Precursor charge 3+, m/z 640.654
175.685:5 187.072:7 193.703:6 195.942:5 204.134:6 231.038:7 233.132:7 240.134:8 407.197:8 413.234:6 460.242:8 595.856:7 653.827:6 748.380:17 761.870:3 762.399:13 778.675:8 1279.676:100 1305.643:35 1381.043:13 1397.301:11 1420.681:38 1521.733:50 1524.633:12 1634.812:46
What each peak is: 1305.643 -> y11, 1420.681 -> y12 +D, 1521.733 -> y13 +T, 1634.812 -> y14 +L, 187.072 -> b2 +EG
Top hit: EGVLTDGIQTFPDRTDR 90%
PTMs: none; Elemental formula: C81H130N24O30; Calculated monoisotopic mass: 1918.9385 Da; Bonds covered: 5 of 16; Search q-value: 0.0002

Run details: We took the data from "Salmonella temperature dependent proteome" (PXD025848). Origin (species): Salmonella enterica subsp. enterica serovar Typhimurium str. 14028S. Sample details: strain: 14028s (NCTC 12023); genotype: wild type; material: whole cell lysate; treatment: growth temperature 20 °C; medium: LB medium. Proteins were subjected to digestion with trypsin. Spectrometer: Q Exactive.